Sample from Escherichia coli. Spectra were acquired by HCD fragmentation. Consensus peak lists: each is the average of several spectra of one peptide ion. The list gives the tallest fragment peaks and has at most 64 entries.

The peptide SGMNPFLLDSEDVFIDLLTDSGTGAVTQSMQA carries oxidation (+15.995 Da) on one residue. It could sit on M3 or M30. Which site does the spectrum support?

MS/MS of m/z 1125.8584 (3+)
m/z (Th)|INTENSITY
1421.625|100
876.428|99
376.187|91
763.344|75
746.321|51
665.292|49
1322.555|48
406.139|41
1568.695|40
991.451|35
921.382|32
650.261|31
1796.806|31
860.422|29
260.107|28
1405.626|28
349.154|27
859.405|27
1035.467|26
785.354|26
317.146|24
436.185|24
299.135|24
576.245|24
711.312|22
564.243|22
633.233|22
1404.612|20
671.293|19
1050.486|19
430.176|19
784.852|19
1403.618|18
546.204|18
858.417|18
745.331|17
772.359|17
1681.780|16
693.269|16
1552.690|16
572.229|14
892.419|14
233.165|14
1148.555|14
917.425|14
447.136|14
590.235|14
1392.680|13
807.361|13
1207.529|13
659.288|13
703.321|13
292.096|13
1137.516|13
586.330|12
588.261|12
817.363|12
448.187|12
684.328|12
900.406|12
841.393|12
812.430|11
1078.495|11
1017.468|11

M3 bears the modification, and the peptide is SGM[+15.9949]NPFLLDSEDVFIDLLTDSGTGAVTQSMQA. The signal assigned to y6 at 665.292, b8 at 876.428 and b13 at 1421.625 is compatible with M3 and not with M30.

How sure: 99%
Ions assigned: 349.154 -> y3 | 436.185 -> y4 | 564.243 -> y5 | 665.292 -> y6 | 892.419 -> y9 | 1050.486 -> y11 | 1137.516 -> y12 | 292.096 -> b3 | 406.139 -> b4 | 650.261 -> b6 | 763.344 -> b7 | 876.428 -> b8 | 991.451 -> b9 | 1078.495 -> b10 | 1207.529 -> b11 | 1322.555 -> b12 | 1421.625 -> b13 | 1568.695 -> b14 | 1681.780 -> b15 | 1796.806 -> b16 | 633.233 -> b6-NH3 | 745.331 -> b7-H2O | 746.321 -> b7-NH3 | 812.430 -> b8-CH4SO | 858.417 -> b8-H2O | 859.405 -> b8-NH3 | 1403.618 -> b13-H2O | 260.107 -> int MQ | 299.135 -> int TQS-H2O | 317.146 -> int TQS | 376.187 -> int FID | 447.136 -> int DSED | 448.187 -> int TQSM | 586.330 -> int PFLLD | 860.422 -> b8-NH3 isotope | 1404.612 -> b13-H2O isotope | 1405.626 -> b13-H2O 2nd isotope